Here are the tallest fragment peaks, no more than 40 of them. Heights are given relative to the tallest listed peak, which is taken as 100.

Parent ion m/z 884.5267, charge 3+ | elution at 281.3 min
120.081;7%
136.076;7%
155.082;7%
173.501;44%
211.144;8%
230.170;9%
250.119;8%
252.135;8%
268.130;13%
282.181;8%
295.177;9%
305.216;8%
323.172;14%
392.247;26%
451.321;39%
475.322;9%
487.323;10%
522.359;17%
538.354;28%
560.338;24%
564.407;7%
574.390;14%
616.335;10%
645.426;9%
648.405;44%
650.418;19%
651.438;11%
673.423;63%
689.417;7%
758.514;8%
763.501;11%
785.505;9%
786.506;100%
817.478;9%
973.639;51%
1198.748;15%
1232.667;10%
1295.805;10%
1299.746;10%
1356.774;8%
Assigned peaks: 451.321 is y(1) | 522.359 is y(2) | 650.418 is y(3) | 763.501 is y(4) | 973.639 is y(6) | 487.323 is y(6)(2+) | 1198.748 is y(9) | 1295.805 is y(10) | 648.405 is y(10)(2+) | 392.247 is b(1) | 560.338 is b(3) | 673.423 is b(4) | 786.506 is b(5) | 1299.746 is b(10) | 1356.774 is b(11) | 645.426 is a(4) | 758.514 is a(5) | 155.082 is internal GP | 211.144 is internal LP | 252.135 is internal GPP | 282.181 is internal PAL | 323.172 is internal PPGA | 305.216 is tag ion
Possible sequences:
  (tmtpro)-SPALLPSTVEGPPGAPLLQAK(tmtpro)	99%
Modified residues: a TMTpro tag on the N-terminus and a TMTpro tag on K21
Monoisotopic mass: 2650.5555 Da
Precursor mass error: +1.1 ppm
Matched intensity: 71%
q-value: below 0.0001
From protein: 182 kDa tankyrase-1-binding protein (Tnks1bp1, P58871)
Residues: 568-588
Precursor neutral mass: 2650.558 Da

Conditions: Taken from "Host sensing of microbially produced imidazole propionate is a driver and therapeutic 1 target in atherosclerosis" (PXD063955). Taxon: Mus musculus. Proteins were subjected to digestion with trypsin. Precursors were fragmented using HCD; instrument: Orbitrap Fusion.